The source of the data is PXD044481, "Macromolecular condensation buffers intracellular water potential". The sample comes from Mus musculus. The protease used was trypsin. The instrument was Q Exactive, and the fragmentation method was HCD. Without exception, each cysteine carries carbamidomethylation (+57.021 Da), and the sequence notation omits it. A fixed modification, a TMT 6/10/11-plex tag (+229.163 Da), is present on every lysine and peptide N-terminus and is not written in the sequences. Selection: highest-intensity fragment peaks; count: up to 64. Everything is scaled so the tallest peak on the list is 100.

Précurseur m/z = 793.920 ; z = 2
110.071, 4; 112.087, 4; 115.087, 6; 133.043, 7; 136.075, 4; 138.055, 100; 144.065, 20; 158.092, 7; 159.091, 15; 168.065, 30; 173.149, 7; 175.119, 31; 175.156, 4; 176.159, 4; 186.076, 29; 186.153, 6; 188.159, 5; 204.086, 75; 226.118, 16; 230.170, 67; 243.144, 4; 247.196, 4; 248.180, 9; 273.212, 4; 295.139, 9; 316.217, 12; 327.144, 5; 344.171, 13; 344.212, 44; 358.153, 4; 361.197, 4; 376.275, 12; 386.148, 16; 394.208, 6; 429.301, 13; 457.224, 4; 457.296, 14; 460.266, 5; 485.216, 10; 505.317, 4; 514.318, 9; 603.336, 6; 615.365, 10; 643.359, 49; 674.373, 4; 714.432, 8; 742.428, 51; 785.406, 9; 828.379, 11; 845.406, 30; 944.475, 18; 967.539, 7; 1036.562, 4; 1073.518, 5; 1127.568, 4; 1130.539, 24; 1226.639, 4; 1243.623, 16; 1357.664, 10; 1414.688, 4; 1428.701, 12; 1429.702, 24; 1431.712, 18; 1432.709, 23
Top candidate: NLGEVPQCVWR - firm, 99%
Elemental formula: C67[13C]4H112N19[15N]O19S
Calculated monoisotopic mass: 1585.8238 Da
Backbone bonds with an ion: 9 of 10
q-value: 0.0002
From protein: Leucine-rich repeat-containing protein 40 (Lrrc40, Q9CRC8)
Organism: Mus musculus
Order taken from the database: P6-Q7
Marked peaks:
| m/z | ion |
|---|---|
| 175.12 | y1 |
| 361.20 | y2 |
| 460.27 | y3 |
| 845.41 | y6 |
| 944.48 | y7 |
| 1073.52 | y8 |
| 1130.54 | y9 |
| 1243.62 | y10 |
| 344.21 | b1 |
| 457.30 | b2 |
| 514.32 | b3 |
| 643.36 | b4 |
| 742.43 | b5 |
| 967.54 | b7 |
| 1127.57 | b8 |
| 1226.64 | b9 |
| 158.09 | y1-NH3 |
| 344.17 | y2-NH3 |
| 828.38 | y6-NH3 |
| 316.22 | a1 |
| 429.30 | a2 |
| 615.37 | a4 |
| 714.43 | a5 |
| 785.41 | parent-NH3++ |
| 386.15 | int. PQC |
| 485.22 | int. VPQC |
| 112.09 | imm(R-NH3) |
| 133.04 | imm(C(cam)) |
| 159.09 | imm(W) |
| 230.17 | intact tag |